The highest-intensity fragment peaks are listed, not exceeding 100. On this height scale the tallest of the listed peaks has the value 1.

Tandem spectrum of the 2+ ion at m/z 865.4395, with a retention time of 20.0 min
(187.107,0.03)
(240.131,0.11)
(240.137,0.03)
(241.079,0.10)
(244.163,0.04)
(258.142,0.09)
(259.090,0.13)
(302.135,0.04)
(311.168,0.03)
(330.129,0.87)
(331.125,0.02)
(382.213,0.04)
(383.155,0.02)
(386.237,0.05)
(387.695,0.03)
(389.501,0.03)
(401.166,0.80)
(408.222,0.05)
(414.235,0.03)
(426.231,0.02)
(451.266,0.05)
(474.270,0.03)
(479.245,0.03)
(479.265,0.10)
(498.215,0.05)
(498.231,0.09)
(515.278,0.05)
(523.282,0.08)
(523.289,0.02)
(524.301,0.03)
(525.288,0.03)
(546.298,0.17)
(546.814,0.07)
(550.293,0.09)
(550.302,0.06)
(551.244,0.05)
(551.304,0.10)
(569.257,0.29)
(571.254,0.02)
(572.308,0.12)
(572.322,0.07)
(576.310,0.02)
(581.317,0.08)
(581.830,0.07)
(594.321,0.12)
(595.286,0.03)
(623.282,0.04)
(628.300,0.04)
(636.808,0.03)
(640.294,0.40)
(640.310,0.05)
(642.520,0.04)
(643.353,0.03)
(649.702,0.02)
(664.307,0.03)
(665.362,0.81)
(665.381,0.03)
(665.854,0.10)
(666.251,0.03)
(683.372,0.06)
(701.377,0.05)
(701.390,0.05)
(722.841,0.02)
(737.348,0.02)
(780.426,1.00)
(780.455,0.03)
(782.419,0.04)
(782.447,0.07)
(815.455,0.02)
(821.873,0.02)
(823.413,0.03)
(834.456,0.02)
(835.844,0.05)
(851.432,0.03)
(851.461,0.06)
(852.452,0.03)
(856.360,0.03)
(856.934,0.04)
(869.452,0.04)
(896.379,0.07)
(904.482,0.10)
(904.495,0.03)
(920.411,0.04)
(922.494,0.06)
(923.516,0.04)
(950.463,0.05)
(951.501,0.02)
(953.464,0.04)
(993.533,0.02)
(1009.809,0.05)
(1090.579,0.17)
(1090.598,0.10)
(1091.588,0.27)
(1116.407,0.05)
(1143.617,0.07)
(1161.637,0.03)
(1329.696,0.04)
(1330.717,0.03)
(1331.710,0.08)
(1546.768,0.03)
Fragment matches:
- y2, 187.107
- b2-H2O, 241.079
- y3, 258.142
- b2, 259.090
- a3, 302.135
- b3, 330.129
- b4-H2O, 383.155
- y4, 386.237
- b4, 401.166
- int(PAAPA), 408.222
- y9 2+, 426.231
- b5, 498.215
- y5, 515.278
- int(PPAEK), 523.289
- b6-H2O, 551.244
- b6, 569.257
- y13-H2O 2+, 572.308
- y13 2+, 581.317
- int(PPAEKA), 594.321
- b7, 640.294
- y15 2+, 665.362
- y7, 683.372
- b8, 737.348
- y8, 780.426
- y9, 851.461
- parent-NH3 2+, 856.934
- y10-H2O, 904.495
- y10, 922.494
- b11, 950.463
- y11, 993.533
- y12, 1090.598
- y13-H2O, 1143.617
- y13, 1161.637
- y15, 1329.696
Leading candidate: [+42.0106]-SEAAPAAPAAAPPAEKAPA
P(correct): 99%
Formula: C76H120N20O26 | Mass error: -2.2 ppm | Explained intensity: 62% | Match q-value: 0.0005 | Protein match: Histone H1.2 (H1-2, P15864) | Residues whose order the peaks leave open: S1-E2, P13-A14, P18-A19

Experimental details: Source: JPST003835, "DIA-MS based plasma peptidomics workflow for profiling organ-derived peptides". Biological source: Mus musculus. The sample: material: plasma; extract: endogenous peptide extract. Enzyme field: none; sample not digested. Measurements were performed with timsTOF HT as the instrument.